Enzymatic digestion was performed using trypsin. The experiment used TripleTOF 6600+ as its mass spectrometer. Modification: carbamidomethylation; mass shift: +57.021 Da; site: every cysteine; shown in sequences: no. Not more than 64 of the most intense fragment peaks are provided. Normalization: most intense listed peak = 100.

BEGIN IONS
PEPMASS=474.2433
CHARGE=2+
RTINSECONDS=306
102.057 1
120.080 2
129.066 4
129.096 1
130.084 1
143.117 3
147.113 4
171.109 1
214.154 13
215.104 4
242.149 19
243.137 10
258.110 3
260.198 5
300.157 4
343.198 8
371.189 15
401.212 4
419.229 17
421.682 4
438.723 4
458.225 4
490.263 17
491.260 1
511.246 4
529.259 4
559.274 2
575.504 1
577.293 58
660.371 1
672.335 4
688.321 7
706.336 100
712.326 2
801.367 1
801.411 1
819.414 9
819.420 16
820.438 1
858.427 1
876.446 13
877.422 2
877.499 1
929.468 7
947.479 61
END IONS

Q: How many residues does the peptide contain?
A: A total of 11 residues.

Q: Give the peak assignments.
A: [(147.113, "y1 +K"), (419.229, "y5"), (490.263, "y6 +A"), (577.293, "y7 +S"), (706.336, "y8 +E"), (819.420, "y9 +I"), (876.446, "y10 +G"), (438.723, "y10²⁺"), (129.066, "b2 +AG"), (242.149, "b3 +I"), (371.189, "b4 +E"), (458.225, "b5 +S"), (529.259, "b6 +A"), (801.367, "b10"), (401.212, "y5-H2O"), (688.321, "y8-H2O"), (801.411, "y9-H2O"), (858.427, "y10-H2O"), (511.246, "b6-H2O"), (712.326, "b9-H2O"), (214.154, "a3"), (343.198, "a4"), (947.479, "parent"), (300.157, "int(GIE)")]

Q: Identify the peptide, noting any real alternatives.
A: AGIESAGGSAK
Conf.: high, 99%